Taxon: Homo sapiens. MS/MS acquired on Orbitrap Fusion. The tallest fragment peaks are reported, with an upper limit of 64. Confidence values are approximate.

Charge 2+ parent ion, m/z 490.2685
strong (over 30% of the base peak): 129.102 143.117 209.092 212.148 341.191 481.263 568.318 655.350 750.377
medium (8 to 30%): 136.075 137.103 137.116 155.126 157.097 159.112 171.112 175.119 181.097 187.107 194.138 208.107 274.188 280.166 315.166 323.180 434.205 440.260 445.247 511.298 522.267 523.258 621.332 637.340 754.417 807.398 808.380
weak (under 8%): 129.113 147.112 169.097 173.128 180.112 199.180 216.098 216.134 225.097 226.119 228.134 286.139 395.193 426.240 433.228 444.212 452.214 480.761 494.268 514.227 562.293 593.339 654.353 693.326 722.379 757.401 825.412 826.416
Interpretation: QPVSGAVEGK(+8)
Match confidence: 99%
Next best: none
Modified residues: a heavy SILAC label on K10 | Elemental formula: C35[13C]6H70N10[15N]2O15 | Theoretical neutral mass: 978.5226 Da | Bonds covered: 9 of 9 | From protein: Caveolae-associated protein 2 (CAVIN2, O95810) | Position in protein: 174-183 | Neutral mass: 978.522 Da | Order not shown by the fragments: none
Explained peaks:
* 137.116 = y1-H2O+
* 143.117 = int AV-CO
* 155.126 = y1+
* 159.112 = int VS-CO
* 169.097 = int VS-H2O
* 171.112 = int AV
* 187.107 = int VS
* 194.138 = y2-H2O+
* 208.107 = b2-H2O+
* 209.092 = b2-NH3+
* 212.148 = y2+
* 216.098 = int SGA
* 226.119 = b2+
* 228.134 = int GAV
* 286.139 = int VEG
* 315.166 = int VSGA
* 323.180 = y3-H2O+
* 341.191 = y3+
* 395.193 = b4-NH3+
* 426.240 = y9++
* 440.260 = y4+
* 452.214 = b5-NH3+
* 481.263 = precursor-H2O++
* 494.268 = y5-NH3+
* 511.298 = y5+
* 522.267 = b6-H2O+
* 568.318 = y6+
* 621.332 = b7-H2O+
* 637.340 = y7-H2O+
* 655.350 = y7+
* 750.377 = b8-H2O+
* 754.417 = y8+
* 807.398 = b9-H2O+
* 808.380 = b9-NH3+
* 825.412 = b9+